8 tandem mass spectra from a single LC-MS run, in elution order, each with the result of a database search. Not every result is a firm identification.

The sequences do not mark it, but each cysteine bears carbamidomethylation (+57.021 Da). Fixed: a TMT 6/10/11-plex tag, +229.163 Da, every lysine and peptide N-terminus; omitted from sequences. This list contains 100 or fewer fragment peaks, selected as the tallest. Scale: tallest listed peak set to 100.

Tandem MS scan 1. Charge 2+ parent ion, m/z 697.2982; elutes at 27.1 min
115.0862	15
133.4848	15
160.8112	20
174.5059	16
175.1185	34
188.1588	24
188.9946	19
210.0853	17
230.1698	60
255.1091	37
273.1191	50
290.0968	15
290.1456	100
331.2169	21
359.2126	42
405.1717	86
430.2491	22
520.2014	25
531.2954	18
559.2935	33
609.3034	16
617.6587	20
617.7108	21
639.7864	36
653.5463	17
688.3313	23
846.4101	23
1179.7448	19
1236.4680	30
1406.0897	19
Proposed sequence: no reliable match

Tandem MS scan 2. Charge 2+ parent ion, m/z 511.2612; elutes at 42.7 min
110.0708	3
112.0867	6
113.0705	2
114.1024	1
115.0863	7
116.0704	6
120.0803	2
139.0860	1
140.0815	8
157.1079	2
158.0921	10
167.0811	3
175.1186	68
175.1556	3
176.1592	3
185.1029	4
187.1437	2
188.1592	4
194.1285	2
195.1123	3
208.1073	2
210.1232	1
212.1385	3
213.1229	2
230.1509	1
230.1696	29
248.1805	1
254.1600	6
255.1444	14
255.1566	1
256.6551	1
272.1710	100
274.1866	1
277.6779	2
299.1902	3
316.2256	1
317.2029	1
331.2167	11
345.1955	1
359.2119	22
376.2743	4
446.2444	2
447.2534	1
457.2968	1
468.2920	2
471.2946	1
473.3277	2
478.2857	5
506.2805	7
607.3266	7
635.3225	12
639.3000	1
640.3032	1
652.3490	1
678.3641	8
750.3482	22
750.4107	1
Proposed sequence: DSGSSSPR, doubtful, 30%
Peak annotations:
272.1710	y2
175.1186	y1
230.1696	whole tag
750.3482	b6
255.1444	y2-NH3
158.0921	y1-NH3
254.1600	y2-H2O
112.0867	imm(R-NH3)
157.1079	y1-H2O
317.2029	a1
345.1955	b1

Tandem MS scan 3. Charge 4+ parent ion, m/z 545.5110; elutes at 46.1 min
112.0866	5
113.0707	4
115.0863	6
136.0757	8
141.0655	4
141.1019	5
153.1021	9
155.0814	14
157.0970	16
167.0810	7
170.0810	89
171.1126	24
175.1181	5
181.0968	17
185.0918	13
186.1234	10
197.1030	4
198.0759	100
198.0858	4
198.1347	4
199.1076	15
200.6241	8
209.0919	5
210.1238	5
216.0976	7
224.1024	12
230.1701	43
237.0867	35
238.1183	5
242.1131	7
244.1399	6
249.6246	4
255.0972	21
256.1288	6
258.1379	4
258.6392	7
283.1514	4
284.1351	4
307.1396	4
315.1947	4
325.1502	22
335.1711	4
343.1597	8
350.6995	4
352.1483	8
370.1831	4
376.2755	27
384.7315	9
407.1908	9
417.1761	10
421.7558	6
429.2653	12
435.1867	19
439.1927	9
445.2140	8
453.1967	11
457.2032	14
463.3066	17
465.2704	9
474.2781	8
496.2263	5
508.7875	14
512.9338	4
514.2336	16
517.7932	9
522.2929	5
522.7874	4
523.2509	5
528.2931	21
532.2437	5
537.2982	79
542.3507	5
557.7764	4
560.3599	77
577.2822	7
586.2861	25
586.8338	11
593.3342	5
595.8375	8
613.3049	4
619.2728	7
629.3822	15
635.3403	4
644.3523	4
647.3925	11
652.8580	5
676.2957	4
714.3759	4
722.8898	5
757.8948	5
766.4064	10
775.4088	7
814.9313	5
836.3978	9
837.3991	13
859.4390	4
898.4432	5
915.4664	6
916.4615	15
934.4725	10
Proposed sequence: no confident match

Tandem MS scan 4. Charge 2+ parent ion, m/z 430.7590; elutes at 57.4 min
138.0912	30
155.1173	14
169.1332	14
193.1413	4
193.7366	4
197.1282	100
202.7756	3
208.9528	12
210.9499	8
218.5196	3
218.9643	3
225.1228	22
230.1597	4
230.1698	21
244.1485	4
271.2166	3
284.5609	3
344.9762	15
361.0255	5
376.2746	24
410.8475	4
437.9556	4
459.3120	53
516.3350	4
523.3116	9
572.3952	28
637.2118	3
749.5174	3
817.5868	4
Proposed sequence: no reliable match

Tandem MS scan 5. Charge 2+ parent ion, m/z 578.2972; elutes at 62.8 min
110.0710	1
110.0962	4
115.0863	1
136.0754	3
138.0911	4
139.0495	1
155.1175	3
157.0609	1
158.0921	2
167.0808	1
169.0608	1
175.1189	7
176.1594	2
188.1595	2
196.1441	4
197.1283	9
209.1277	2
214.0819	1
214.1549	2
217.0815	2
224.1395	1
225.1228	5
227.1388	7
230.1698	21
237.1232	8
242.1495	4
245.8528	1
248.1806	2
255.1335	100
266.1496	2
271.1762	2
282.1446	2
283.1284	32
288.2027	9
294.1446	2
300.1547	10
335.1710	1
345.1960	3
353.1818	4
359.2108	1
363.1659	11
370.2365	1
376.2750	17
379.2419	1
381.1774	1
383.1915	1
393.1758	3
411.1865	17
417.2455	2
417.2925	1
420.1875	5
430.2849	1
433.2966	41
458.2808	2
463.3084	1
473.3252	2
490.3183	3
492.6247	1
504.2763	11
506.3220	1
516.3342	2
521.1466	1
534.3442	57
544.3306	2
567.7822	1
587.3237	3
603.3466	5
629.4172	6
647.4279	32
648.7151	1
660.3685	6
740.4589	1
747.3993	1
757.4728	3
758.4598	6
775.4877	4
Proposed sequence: unassigned

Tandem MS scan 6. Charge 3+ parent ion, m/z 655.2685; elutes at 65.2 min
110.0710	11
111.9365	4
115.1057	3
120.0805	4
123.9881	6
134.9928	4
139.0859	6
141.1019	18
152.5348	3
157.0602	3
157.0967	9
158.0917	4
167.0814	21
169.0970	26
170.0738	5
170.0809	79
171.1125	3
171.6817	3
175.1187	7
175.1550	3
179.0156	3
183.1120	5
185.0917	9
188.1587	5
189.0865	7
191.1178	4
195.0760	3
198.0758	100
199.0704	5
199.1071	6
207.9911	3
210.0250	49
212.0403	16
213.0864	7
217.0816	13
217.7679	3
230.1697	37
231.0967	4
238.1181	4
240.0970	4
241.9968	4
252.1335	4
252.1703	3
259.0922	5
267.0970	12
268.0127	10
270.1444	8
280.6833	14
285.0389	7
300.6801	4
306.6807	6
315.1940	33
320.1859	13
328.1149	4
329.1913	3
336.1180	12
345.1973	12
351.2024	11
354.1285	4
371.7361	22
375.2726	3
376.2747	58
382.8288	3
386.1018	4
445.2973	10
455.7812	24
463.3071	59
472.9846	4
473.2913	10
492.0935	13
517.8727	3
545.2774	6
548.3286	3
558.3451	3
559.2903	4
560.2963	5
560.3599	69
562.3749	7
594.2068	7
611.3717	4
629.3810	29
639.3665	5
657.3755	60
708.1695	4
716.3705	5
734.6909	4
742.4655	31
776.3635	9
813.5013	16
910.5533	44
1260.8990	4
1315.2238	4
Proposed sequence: unidentified

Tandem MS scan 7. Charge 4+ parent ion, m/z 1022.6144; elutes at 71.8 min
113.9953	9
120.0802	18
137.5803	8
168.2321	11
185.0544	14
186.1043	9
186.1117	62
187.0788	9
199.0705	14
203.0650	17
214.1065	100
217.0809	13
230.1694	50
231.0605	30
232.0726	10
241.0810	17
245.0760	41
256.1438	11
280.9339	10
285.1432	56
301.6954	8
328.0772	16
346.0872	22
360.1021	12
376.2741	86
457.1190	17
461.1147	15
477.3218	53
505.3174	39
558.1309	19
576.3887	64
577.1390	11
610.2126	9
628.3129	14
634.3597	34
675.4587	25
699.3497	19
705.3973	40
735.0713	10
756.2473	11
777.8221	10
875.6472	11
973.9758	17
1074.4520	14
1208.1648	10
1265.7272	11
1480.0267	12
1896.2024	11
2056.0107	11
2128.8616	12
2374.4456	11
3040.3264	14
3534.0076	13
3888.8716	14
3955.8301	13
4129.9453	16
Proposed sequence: none found

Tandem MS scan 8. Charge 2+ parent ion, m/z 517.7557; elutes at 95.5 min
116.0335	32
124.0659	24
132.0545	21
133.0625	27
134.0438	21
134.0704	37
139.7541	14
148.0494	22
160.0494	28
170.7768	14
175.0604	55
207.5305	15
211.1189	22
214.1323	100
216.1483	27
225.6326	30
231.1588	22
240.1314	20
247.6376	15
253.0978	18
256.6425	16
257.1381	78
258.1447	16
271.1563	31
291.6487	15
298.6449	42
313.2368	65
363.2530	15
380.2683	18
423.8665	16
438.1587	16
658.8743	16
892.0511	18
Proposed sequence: no peptide assigned

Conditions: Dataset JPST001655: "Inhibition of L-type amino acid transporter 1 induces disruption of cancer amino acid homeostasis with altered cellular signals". The sample was obtained from Homo sapiens. The sample: material: biliary tract cancer cells; strain: KKU-100; time: 30 min; extract: Fe(III)-IMAC phosphopeptide enrichment. Enzyme: trypsin. Measured on Q Exactive.